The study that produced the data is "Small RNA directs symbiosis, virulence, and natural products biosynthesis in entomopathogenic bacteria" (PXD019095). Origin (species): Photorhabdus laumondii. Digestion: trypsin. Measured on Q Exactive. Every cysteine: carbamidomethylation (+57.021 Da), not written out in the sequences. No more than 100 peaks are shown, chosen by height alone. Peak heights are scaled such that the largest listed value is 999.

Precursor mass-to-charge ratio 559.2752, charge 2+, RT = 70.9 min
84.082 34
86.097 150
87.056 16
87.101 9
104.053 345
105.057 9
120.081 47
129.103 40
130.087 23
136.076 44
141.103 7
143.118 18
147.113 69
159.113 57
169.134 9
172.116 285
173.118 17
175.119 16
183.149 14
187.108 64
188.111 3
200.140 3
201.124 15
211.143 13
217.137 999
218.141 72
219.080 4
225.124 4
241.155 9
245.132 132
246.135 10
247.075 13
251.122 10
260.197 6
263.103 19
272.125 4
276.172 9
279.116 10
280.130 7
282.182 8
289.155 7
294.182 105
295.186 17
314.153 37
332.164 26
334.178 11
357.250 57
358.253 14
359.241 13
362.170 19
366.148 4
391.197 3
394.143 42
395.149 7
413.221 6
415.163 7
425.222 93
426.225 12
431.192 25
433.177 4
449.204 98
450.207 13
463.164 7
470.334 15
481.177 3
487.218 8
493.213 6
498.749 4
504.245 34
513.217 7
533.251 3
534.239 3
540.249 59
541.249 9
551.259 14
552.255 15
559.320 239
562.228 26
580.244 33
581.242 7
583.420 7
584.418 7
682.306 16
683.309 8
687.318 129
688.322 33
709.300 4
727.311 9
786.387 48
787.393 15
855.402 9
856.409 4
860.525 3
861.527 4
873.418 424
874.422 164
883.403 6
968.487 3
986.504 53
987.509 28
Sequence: MISVFDMFK (confidence 0.99)
Modified residues: none
Molecular formula: C52H80N10O13S2
Calculated monoisotopic mass: 1116.5348 Da
Bond coverage: 8 of 8
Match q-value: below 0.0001
Precursor neutral mass: 1116.536 Da
Order not fixed by the main ion series: none
Fragment annotation: [(84.08, "Imm-K-NH3"), (86.10, "Imm-L/I"), (87.10, "Imm-L/I iso1"), (104.05, "Imm-M"), (105.06, "Imm-M iso1"), (120.08, "Imm-F"), (129.10, "y1-H2O"), (130.09, "y1-NH3"), (147.11, "y1"), (159.11, "int. SV-CO"), (187.11, "int. SV"), (188.11, "int. SV iso1"), (201.12, "int. IS"), (217.14, "a2"), (218.14, "a2 iso1"), (219.08, "int. DM-CO"), (245.13, "b2"), (246.14, "b2 iso1"), (247.08, "int. DM"), (251.12, "int. MF-CO"), (263.10, "int. FD"), (276.17, "y2-H2O"), (279.12, "int. MF"), (294.18, "y2"), (295.19, "y2 iso1"), (314.15, "b3-H2O"), (332.16, "b3"), (334.18, "int. SVF"), (362.17, "int. VFD"), (394.14, "int. FDM"), (395.15, "int. FDM iso1"), (413.22, "b4-H2O"), (425.22, "y3"), (426.23, "y3 iso1"), (449.20, "int. SVFD"), (450.21, "int. SVFD iso1"), (493.21, "int. VFDM"), (540.25, "y4"), (541.25, "y4 iso1"), (687.32, "y5"), (688.32, "y5 iso1"), (786.39, "y6"), (787.39, "y6 iso1"), (855.40, "y7-H2O"), (856.41, "y7-H2O iso1"), (873.42, "y7"), (874.42, "y7 iso1"), (968.49, "y8-H2O"), (986.50, "y8"), (987.51, "y8 iso1")]
Probable co-eluting peptide: KGMFSMMNYLLPLK [z=3] - y2 260.20, y3 357.25, y4 470.33, b5 551.26, y5 583.42, b6 682.31, y7 860.53